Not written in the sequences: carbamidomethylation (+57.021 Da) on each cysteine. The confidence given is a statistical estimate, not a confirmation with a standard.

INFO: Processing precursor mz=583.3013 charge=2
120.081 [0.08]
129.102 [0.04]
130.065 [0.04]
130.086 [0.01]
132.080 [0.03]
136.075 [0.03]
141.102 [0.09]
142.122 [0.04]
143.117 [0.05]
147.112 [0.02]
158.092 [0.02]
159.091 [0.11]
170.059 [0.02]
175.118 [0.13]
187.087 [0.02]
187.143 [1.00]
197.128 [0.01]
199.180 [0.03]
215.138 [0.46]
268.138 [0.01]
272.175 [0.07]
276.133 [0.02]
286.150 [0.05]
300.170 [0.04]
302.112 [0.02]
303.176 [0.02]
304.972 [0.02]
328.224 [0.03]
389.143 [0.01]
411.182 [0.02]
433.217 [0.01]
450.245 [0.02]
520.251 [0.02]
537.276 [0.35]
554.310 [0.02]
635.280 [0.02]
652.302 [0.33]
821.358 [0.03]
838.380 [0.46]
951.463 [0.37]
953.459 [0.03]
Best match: TLLWDSFQR
Assignment confidence: confident, 99%
Mods: none
Monoisotopic mass: 1164.5928 Da
Error: -4.0 ppm
Backbone bonds with an ion: 7 of 8
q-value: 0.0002
Observed mass: 1164.588 Da
Order not shown by the fragments: T1-L2
Explained peaks:
- y1, 175.118
- y2, 303.176
- y3, 450.245
- y4, 537.276
- y5, 652.302
- y6, 838.380
- y7, 951.463
- b2, 215.138
- b3, 328.224
- y1-17, 158.092
- y2-17, 286.150
- y3-17, 433.217
- y4-17, 520.251
- y5-17, 635.280
- y6-17, 821.358
- y6-17^2, 411.182
- b2-18, 197.128
- a2, 187.143
- int(LW-28), 272.175
- int(FQ), 276.133
- int(LW), 300.170
- int(WD), 302.112
- int(WDS), 389.143
- imm(F), 120.081
- imm(W), 159.091

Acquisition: Sample source (organism): Mus musculus. Recorded for this sample: material: male germ cells; fraction: fraction 4. Peptides were produced with trypsin as the protease. How were the spectra acquired? On Q Exactive HF, using HCD.